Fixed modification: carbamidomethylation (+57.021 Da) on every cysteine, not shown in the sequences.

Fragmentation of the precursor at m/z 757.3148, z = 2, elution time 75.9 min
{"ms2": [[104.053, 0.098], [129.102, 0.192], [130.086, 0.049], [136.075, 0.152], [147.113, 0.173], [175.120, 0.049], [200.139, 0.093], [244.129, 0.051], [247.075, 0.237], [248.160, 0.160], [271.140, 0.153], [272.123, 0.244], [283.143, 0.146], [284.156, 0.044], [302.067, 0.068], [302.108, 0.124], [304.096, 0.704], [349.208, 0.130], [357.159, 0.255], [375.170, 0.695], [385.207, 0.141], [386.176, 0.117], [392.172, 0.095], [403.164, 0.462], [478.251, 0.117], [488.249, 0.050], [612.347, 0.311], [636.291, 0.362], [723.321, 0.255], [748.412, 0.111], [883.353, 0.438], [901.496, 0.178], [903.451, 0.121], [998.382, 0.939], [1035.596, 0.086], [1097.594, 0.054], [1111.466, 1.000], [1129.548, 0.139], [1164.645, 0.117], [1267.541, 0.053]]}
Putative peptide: MDGVIDCSPFGCR
Match probability: 99%
Mods: only the fixed ones | Theoretical neutral mass: 1512.6160 Da | Share of listed intensity explained: 64% | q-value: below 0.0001 | From protein: S-ribosylhomocysteine lyase (luxS, A0A3Q8CX78) | Protein's organism: Liquorilactobacillus hordei
Annotated peaks: y9 at 1111.47; y8 at 998.38; b3 at 304.10; a4 at 375.17; b4 at 403.16; y7 at 883.35; y5 at 636.29; y6 at 723.32; internal DGV at 272.12; b2 at 247.08; internal DGVI at 385.21; Imm-M at 104.05; y3 at 392.17; y1 at 175.12
Likely interfering peptide: RNDLIPNLVETTK [z=2] - y1 at 147.11; y2 at 248.16; y3 at 349.21; b3 at 386.18; y4 at 478.25; b5 at 612.35; y8 at 901.50; b9 at 1035.60

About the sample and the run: Experimental condition: organism: Liquorilactobacillus hordei; strain: TMW 1.1822; material: whole culture cells; treatment: none (single culture); time: 10 hour; medium: water kefir medium. Proteins were proteolysed with trypsin. Fragmentation was carried out by HCD, with Q Exactive HF as the instrument.